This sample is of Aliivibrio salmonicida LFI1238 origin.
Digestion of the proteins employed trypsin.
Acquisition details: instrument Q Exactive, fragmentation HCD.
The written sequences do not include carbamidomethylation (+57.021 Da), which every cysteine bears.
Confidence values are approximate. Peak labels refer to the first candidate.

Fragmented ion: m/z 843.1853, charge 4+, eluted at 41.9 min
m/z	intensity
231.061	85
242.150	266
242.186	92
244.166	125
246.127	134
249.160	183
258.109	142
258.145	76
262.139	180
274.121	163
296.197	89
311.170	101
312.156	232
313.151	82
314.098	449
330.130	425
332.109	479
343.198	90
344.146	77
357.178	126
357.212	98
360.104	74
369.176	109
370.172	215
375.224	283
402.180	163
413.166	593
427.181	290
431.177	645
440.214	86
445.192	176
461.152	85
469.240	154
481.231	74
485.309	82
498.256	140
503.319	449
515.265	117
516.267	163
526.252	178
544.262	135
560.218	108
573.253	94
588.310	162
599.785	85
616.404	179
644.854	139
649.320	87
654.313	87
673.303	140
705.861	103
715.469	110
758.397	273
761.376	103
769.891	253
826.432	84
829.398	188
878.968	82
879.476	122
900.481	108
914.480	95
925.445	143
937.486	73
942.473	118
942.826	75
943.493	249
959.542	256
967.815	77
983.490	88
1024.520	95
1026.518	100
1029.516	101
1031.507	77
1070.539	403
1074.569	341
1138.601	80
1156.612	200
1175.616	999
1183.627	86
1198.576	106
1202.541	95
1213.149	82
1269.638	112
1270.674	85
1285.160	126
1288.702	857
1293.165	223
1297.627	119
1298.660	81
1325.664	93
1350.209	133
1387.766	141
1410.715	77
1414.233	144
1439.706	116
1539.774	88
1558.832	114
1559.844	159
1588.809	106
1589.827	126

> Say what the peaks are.
262.139 y2 +DK; 375.224 y3 +L; 503.319 y4 +K; 616.404 y5 +I; 715.469 y6 +V; 959.542 y8 +DE; 1074.569 y9 +D; 1175.616 y10 +T; 588.310 y10++; 1288.702 y11 +I; 644.854 y11++; 1387.766 y12 +V; 1558.832 y14 +GN; 878.968 y16++ +PT; 1156.612 y21++; 1213.149 y22++ +I; 1293.165 y23++ +C; 942.826 y26+++ +GAI; 330.130 b3 +VDD; 431.177 b4 +T; 544.262 b5 +I; 357.212 y3-H2O; 485.309 y4-H2O; 413.166 b4-H2O; 526.252 b5-H2O; 654.313 b7-H2O; 516.267 a5; 231.061 DD internal; 242.150 IGA internal; 242.186 IK internal; 246.127 IC-CO internal; 274.121 IC internal; 313.151 PTN internal; 314.098 DDT-H2O internal; 332.109 DDT internal; 343.198 TIGA internal; 344.146 DEV internal; 360.104 DDE internal; 370.172 NPTG internal; 402.180 GAIC internal; 445.192 DDTI internal; 461.152 TDDE internal; 469.240 PTGNV internal; 879.476 y16++ isotope; 1559.844 y14 isotope

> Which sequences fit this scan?
VDDTIGAICISRPTNPTGNVITDDEVIKLDK, probability 99%

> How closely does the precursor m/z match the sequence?
The calculated value is m/z 843.1856, and the resulting error is -0.4 ppm.